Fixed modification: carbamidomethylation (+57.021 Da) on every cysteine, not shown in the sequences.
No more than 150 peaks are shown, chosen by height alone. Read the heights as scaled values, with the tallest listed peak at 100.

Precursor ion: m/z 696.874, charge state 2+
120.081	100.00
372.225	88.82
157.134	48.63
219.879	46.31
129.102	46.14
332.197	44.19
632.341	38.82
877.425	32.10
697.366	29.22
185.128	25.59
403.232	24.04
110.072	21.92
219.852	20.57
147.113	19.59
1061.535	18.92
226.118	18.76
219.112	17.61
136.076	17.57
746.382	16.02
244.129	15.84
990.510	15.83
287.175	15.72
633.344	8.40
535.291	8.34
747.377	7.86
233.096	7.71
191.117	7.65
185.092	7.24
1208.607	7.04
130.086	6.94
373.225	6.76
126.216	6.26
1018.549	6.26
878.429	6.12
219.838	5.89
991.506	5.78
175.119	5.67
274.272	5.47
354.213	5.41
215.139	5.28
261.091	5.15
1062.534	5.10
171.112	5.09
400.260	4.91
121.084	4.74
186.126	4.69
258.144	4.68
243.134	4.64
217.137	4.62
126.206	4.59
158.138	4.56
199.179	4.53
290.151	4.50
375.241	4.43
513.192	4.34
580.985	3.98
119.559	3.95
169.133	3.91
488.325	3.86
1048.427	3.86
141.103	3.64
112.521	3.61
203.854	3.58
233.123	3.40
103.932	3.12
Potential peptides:
1. ALFALMNPYPQK (prob. 99%)
Molecular formula: C66H101N15O16S; Backbone bonds with an ion: 9 of 11; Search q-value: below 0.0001; Protein match: Hypoxia up-regulated protein 1 (Grp170, O46067); Position in protein: 450-461; Protein's organism: Drosophila melanogaster; Observed mass: 1391.733 Da; Stretches of unproven order: A1-L2, P10-Q11
Fragment assignments: 120.081 -> Imm-F, 121.084 -> Imm-F 13C, 129.102 -> y1-H2O, 130.086 -> y1-NH3, 136.076 -> Imm-Y, 147.113 -> y1, 157.134 -> a2, 158.138 -> a2 13C, 185.128 -> b2, 191.117 -> int. FA-CO, 219.112 -> int. FA, 226.118 -> int. PQ, 258.144 -> y2-NH3, 332.197 -> b3, 354.213 -> y3-H2O, 372.225 -> y3, 373.225 -> y3 13C, 375.241 -> a4, 403.232 -> b4, 535.291 -> y4, 632.341 -> y5, 633.344 -> y5 13C, 746.382 -> y6, 877.425 -> y7, 878.429 -> y7 13C, 990.510 -> y8, 991.506 -> y8 13C, 1061.535 -> y9, 1062.534 -> y9 13C, 1208.607 -> y10

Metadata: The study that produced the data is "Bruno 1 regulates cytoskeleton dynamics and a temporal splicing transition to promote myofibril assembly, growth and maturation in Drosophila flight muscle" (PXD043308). Organism(s): Drosophila melanogaster. Sample conditions: material: flight muscle. Digestion: trypsin. Instrument: Q Exactive HF (fragmentation by HCD).